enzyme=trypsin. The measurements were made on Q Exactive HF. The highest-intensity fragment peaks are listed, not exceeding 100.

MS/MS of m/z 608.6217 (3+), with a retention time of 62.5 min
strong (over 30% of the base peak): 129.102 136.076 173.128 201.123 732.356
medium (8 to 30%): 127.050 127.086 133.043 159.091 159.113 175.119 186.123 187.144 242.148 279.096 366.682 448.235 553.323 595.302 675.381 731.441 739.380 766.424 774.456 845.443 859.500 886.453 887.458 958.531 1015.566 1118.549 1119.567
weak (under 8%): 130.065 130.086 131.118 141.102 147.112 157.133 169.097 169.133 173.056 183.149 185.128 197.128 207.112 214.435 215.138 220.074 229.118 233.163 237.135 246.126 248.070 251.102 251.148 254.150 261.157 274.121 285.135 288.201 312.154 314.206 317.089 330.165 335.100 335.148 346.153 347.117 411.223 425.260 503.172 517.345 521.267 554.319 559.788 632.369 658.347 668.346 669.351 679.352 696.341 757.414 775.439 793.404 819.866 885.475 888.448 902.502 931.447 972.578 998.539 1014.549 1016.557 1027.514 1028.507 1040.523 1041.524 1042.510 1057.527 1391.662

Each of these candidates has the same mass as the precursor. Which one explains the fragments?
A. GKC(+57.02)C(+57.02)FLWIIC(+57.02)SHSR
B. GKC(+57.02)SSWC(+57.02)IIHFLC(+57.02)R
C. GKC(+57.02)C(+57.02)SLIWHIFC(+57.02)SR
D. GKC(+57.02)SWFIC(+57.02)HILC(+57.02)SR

B, GKC(+57.02)SSWC(+57.02)IIHFLC(+57.02)R. Matched fragment ions of the b and y series: 4 for A, 15 for B, 6 for C and 6 for D.

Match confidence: almost certain
Identified fragments:
m/z 133.043: C(cam) immonium
m/z 159.091: W immonium
m/z 169.097: b2-NH3
m/z 175.119: y1
m/z 186.123: b2
m/z 317.089: int(C(+57.02)SS-H2O)
m/z 335.100: int(C(+57.02)SS)
m/z 335.148: y2
m/z 346.153: b3
m/z 366.682: y5^2+
m/z 448.235: y3
m/z 559.788: y8^2+
m/z 595.302: y4
m/z 696.341: y10^2+
m/z 732.356: y5
m/z 819.866: y12^2+
m/z 845.443: y6
m/z 958.531: y7
m/z 1118.549: y8
m/z 1391.662: y10